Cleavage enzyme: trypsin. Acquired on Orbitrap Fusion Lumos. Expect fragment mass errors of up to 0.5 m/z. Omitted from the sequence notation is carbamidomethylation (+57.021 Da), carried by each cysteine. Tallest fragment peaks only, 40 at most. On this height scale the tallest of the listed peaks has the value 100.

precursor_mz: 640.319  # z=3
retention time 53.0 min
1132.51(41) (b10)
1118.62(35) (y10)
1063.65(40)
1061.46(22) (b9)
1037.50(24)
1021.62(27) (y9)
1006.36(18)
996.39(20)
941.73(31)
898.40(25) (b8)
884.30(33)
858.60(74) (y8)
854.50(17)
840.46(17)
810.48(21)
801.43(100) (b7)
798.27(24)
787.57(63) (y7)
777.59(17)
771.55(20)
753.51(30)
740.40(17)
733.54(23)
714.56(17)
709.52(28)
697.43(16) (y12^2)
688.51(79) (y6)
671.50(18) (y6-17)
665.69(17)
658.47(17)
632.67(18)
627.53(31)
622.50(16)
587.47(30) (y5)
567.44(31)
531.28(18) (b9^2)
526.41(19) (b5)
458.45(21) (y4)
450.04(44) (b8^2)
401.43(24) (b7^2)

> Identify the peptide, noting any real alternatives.
#1 RPSANCDPYAVTEALVR (prob. 0.99)

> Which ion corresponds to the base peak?
m/z 801.43: b7, the first 7 residues (RPSANCD), charge 1+.

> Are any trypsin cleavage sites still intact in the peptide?
No site was missed.